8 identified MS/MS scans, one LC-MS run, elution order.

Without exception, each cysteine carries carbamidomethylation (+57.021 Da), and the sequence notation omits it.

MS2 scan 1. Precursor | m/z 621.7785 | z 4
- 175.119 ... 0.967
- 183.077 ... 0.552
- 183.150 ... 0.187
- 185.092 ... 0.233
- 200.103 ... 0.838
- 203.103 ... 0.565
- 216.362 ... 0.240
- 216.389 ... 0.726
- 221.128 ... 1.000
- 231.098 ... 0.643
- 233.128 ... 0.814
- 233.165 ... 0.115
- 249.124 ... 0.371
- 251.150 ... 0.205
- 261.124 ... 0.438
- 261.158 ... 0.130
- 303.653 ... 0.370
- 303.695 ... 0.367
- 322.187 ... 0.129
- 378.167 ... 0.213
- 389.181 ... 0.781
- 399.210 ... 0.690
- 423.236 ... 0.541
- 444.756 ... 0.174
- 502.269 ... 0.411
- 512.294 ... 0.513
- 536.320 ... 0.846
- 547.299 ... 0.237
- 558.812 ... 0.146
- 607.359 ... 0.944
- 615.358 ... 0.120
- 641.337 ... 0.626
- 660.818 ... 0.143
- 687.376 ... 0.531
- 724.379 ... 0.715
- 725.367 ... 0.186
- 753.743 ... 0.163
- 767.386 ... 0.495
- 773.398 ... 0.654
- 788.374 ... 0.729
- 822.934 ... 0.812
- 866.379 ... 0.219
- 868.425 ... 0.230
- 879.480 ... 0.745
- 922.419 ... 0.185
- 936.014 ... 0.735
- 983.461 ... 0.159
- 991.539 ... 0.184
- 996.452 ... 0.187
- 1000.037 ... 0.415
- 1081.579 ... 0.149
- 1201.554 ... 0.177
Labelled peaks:
  175.12 y1+
  183.08 b2-NH3+
  200.10 b2+
  378.17 int TEF
  399.21 y3+
  512.29 y4+
  641.34 y5+
  724.38 y6-CH4SO+
  788.37 y6+
Assignment: AQTEFLDYNHSGM(+15.99)SVM(+15.99)ELSHR
Estimated confidence: 0.90
Mods: oxidation on M13 and oxidation on M16 | Chemical formula: C104H158N30O37S2 | Protein match: Phosphoserine aminotransferase (serC, Q8DSV3)

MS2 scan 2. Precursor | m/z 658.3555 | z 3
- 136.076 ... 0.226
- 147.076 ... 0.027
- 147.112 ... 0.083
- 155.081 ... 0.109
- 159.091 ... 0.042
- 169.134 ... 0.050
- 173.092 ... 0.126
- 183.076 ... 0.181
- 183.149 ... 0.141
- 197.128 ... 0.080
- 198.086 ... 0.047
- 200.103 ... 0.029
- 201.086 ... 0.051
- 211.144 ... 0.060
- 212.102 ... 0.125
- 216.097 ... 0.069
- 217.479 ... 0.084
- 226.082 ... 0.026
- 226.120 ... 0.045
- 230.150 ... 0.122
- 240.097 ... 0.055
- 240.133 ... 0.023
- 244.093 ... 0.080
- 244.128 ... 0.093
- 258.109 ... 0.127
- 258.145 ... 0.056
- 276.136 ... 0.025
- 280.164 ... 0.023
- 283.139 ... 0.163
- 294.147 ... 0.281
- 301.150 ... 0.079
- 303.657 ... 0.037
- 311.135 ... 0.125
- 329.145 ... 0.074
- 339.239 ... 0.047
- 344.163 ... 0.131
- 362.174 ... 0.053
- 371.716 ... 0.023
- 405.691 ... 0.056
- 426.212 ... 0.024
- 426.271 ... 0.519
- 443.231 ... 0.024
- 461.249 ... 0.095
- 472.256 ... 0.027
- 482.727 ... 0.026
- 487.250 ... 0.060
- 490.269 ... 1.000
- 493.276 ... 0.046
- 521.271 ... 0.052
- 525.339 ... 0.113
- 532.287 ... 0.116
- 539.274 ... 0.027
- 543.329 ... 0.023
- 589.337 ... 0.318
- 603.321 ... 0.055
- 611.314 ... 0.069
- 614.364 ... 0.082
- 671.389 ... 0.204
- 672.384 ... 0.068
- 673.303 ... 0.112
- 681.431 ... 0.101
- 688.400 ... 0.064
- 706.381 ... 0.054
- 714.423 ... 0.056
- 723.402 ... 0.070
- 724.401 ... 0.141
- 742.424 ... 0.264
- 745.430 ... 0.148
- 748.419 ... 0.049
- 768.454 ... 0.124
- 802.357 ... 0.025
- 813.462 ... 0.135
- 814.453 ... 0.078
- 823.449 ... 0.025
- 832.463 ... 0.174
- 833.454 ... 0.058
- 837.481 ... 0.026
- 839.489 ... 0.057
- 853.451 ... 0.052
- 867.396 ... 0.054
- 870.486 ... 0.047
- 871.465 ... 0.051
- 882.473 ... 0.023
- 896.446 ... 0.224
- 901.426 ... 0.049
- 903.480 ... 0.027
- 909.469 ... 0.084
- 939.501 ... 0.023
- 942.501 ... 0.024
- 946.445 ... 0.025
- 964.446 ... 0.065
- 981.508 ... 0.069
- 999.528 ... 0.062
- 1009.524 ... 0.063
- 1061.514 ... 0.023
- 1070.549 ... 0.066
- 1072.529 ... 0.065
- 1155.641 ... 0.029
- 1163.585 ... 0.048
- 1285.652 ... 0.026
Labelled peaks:
  147.11 y1+
  169.13 int VP-CO
  173.09 a2+
  183.08 b2-H2O+
  183.15 int PI-CO
  197.13 int VP
  198.09 int ASG-H2O
  200.10 int AGA
  201.09 b2+
  211.14 int PI
  216.10 int ASG
  226.12 int GAP
  230.15 y2-CH4SO+
  240.10 b3-H2O+
  244.13 int SGV
  258.11 b3+
  276.14 y2-H2O+
  294.15 y2+
  301.15 a4+
  311.14 b4-H2O+
  329.15 b4+
  339.24 int PIK
  344.16 int PVM(+15.99)
  426.27 y4-CH4SO+
  443.23 int VPVM(+15.99)
  472.26 y4-H2O+
  490.27 y4+
  521.27 b6-H2O+
  525.34 y5-CH4SO+
  539.27 b6+
  543.33 int PIKGF
  589.34 y5+
  614.36 int PIKGFA
  671.39 y6-NH3+
  681.43 y7-CH4SO+
  688.40 y6+
  706.38 b8-H2O+
  724.40 b8+
  745.43 y7+
  768.45 y8-CH4SO+
  814.45 y8-H2O+
  832.46 y8+
  853.45 b9-H2O+
  871.47 b9+
  903.48 y9+
  942.50 b10+
  981.51 b11-H2O+
  999.53 b11+
  1070.55 b12+
  1285.65 b15+
Assignment: EAGAPIKGFAGAASGVVPVM(+15.99)K
Estimated confidence: 0.99
Mods: oxidation on M20 | Chemical formula: C88H145N23O26S | Protein match: Ribonucleoside-diphosphate reductase (nrdE, A0AAX1K5T3)

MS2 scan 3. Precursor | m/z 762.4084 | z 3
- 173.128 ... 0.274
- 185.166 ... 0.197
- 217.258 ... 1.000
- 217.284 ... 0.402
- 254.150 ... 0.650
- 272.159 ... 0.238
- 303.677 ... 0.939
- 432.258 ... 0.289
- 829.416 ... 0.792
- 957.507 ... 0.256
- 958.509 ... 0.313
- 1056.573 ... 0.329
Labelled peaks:
  254.15 b3-H2O+
  272.16 b3+
  432.26 y3+
  829.42 y7+
  957.51 y8+
  1056.57 y9+
Assignment: GLTVGPDIDYVVVKPANDERK
Estimated confidence: 0.90
Mods: none | Chemical formula: C101H165N27O33 | Protein match: Isoleucine--tRNA ligase (ileS, Q8DVD3)

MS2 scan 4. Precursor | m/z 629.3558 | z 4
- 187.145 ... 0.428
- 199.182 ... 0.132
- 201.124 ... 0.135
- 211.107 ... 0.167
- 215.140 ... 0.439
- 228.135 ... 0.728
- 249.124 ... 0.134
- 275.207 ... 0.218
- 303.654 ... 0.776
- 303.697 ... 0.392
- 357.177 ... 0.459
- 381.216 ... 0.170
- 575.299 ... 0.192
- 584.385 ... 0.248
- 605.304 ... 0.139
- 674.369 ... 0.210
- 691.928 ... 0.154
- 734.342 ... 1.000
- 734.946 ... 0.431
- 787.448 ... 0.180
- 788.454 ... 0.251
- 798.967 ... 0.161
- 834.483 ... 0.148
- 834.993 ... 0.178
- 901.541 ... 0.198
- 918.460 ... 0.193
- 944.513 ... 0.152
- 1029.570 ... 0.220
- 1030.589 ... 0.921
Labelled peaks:
  275.21 y2+
  584.39 y10++
  605.30 b5+
  734.34 b6+
  734.95 y13++
  798.97 y14++
  834.48 y15++
  918.46 b8+
Assignment: M(+15.99)KTDIEIAQSVDLRPITNVVKK
Estimated confidence: 0.90
Mods: oxidation on M1 | Chemical formula: C109H192N30O35S | Protein match: Formate--tetrahydrofolate ligase (fhs, Q59925)

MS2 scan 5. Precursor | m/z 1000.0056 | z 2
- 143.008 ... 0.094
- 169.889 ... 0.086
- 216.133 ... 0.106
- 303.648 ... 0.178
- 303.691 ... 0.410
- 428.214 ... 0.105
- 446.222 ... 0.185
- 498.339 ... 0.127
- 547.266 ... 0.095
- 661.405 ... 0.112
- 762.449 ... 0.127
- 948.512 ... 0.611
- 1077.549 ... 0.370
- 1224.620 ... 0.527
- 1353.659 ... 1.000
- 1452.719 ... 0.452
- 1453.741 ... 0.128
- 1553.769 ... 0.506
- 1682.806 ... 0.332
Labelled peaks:
  216.13 int SK
  428.21 b4-H2O+
  446.22 b4+
  498.34 y4+
  547.27 b5+
  661.41 y5+
  762.45 y6+
  948.51 y8+
  1077.55 y9+
  1224.62 y10+
  1353.66 y11+
  1452.72 y12+
  1553.77 y13+
  1682.81 y14+
Assignment: TSKETVEFEGETYPLIR
Estimated confidence: 0.99
Mods: none | Chemical formula: C89H139N21O31 | Protein match: Large ribosomal subunit protein bL31B (rpmE2, Q8DTN5)

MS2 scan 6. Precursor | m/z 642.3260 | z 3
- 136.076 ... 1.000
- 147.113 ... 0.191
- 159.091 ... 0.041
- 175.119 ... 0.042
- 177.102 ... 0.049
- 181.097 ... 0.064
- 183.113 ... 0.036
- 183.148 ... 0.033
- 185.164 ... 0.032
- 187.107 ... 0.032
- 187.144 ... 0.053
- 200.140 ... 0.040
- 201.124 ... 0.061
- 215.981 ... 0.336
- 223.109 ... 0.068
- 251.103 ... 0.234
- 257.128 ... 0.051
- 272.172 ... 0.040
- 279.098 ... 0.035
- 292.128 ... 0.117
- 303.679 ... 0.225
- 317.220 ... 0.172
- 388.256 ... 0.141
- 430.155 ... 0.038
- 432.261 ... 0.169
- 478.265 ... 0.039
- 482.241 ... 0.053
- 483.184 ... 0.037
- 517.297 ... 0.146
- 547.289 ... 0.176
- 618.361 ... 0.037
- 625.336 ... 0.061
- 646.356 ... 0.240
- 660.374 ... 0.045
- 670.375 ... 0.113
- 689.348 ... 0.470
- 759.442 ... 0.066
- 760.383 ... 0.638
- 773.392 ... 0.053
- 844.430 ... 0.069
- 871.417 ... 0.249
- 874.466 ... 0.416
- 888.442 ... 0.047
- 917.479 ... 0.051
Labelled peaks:
  136.08 Imm-Y
  147.11 y1+
  177.10 a2+
  251.10 int DY-CO
  279.10 int DY
  292.13 int YQ
  317.22 y3+
  388.26 y4+
  432.26 b4+
  517.30 y5+
  547.29 b5+
  618.36 a6+
  646.36 b6+
  689.35 y7+
  759.44 b7+
  760.38 y8+
  871.42 y9-NH3+
  874.47 b8+
  888.44 y9+
Assignment: GFKVDVLDYQAGDEAGIK
Estimated confidence: 0.99
Mods: none | Chemical formula: C86H133N21O29 | Protein match: Peptide chain release factor 2 (prfB, A0AAX1K595)

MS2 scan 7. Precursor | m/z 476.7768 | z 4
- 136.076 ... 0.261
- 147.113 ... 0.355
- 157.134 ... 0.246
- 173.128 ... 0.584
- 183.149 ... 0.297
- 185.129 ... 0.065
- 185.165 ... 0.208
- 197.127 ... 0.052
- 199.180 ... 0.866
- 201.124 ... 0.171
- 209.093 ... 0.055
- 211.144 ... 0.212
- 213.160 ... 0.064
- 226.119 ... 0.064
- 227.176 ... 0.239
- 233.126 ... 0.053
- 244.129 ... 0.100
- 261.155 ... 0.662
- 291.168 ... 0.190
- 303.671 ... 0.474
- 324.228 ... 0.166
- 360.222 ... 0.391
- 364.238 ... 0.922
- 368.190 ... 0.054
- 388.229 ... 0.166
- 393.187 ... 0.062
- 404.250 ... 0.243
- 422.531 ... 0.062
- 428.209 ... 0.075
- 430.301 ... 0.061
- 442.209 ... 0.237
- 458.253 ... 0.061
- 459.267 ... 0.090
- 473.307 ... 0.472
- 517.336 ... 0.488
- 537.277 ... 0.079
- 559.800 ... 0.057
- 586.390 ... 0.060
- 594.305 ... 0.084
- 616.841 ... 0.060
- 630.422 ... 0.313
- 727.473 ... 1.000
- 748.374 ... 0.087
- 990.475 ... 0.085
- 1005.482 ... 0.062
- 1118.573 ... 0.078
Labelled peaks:
  147.11 y1+
  173.13 a2+
  201.12 b2+
  244.13 y2-NH3+
  261.16 y2+
  360.22 y3+
  473.31 y4+
  586.39 y5+
  594.31 b10-H2O++
Assignment: SIKEIDDRFTLIIVNK
Estimated confidence: 0.90
Mods: none | Chemical formula: C86H146N22O26 | Protein match: Dynamin N-terminal domain-containing protein (SMU_682, Q8DV34)
Likely also present: LIPLILSGK [z=2] - b2+ 227.18, y3+ 291.17, b3+ 324.23, y4+ 404.25, y5+ 517.34, y6+ 630.42, y7+ 727.47

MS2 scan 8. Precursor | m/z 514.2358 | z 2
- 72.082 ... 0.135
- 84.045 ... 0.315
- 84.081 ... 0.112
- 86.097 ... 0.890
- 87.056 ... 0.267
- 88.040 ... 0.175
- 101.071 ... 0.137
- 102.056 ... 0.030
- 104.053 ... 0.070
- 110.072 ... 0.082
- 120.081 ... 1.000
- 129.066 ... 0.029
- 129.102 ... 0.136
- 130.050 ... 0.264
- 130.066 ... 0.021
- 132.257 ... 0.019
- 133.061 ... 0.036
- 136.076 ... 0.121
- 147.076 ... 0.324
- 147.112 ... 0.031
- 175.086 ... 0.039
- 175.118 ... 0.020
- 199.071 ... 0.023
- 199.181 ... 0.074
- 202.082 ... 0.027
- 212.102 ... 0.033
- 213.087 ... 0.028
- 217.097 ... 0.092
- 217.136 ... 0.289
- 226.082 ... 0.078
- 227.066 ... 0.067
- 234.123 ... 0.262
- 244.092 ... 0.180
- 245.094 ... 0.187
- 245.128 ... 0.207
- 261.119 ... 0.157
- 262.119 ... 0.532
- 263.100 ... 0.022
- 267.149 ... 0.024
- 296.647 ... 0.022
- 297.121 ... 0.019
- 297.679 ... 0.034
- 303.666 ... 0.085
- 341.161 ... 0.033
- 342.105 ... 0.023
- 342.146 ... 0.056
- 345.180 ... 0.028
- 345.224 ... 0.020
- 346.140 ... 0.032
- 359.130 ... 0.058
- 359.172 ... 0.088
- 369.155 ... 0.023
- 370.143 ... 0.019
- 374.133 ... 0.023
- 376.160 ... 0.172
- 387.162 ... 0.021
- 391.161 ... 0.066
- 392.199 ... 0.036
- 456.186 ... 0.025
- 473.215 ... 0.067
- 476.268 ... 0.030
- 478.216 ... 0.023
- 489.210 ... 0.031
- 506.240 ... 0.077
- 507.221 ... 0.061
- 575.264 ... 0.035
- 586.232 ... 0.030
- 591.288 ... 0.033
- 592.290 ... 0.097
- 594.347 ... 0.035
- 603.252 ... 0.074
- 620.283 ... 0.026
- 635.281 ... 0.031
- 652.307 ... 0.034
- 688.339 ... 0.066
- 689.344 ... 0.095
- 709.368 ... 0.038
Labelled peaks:
  84.05 Imm-Q-NH3
  87.06 a1+
  101.07 Imm-Q
  120.08 Imm-F
  129.07 y1-H2O+
  130.05 y1-NH3+
  147.08 y1+
  212.10 int NP
  234.12 a2+
  244.09 y2-NH3+
  245.09 b2-NH3+
  245.13 int PF
  261.12 y2+
  262.12 b2+
  359.13 b3-NH3+
  359.17 int FNP
  376.16 b3+
  391.16 y3-NH3+
  392.20 int PFF
  456.19 b4-NH3+
  473.22 b4+
  506.24 int FNPF
  592.29 a5+
  603.25 b5-NH3+
  620.28 b5+
  635.28 y5-NH3+
  652.31 y5+
Assignment: NFNPFFNQ
Estimated confidence: 0.99
Mods: none | Chemical formula: C49H62N12O13 | Protein match: MBL fold metallo-hydrolase (IGS65_001735, A0AAX1K448)

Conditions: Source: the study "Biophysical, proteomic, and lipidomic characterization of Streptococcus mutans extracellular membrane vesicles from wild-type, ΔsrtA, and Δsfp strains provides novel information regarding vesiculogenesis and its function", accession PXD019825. Sample origin: Streptococcus mutans serotype C. Experimental condition: material: cytoplasmic membrane; medium: Terleckyj defined medium; genotype: wild type. Cleaved with trypsin. Acquisition instrument: Q Exactive HF.